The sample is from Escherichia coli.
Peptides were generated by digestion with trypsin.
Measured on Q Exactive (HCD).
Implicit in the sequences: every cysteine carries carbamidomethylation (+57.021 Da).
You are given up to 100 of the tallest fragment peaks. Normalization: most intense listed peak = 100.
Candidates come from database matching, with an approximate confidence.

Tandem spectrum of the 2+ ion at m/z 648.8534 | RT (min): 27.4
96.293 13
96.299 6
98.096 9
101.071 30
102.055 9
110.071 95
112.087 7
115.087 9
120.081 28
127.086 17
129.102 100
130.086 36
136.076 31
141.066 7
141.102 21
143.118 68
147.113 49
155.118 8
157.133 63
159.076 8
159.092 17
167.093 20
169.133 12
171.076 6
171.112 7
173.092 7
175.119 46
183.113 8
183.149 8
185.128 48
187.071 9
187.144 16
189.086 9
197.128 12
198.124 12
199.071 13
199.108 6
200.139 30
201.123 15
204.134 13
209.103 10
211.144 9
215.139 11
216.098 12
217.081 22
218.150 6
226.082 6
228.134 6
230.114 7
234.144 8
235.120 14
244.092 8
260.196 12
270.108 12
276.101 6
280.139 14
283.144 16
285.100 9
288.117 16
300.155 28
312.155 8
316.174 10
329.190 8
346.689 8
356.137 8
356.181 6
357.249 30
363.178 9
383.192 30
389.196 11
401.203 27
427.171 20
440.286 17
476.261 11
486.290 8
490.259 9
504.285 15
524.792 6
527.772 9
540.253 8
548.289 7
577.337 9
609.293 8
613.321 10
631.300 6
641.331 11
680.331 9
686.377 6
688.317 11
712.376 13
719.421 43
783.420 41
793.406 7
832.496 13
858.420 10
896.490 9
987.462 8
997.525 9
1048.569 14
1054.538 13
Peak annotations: 147.113 is y1 +K, 260.196 is y2 +L, 357.249 is y3 +P, 504.285 is y4 +M[Oxidation], 712.376 is y6 +AH, 783.420 is y7 +A, 185.128 is b2 +LA, 300.155 is b3 +D, 401.203 is b4 +T, 129.102 is y1-H2O, 130.086 is y1-NH3, 440.286 is y4-CH4SO, 719.421 is y7-CH4SO, 383.192 is b4-H2O, 157.133 is a2, 270.108 is int ADT-H2O, 280.139 is int AAH, 288.117 is int ADT, 356.137 is int AHM[Oxidation], 110.071 is imm H
Leading candidate: LADTIAAHM[Oxidation]PLK
Posterior probability: 99%
Also possible: none
Calculated mass: 1295.6908 Da; Intensity explained: 42%; Backbone bonds with an ion: 9 of 11; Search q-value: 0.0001; Residues whose order the peaks leave open: L1-A2, A7-H8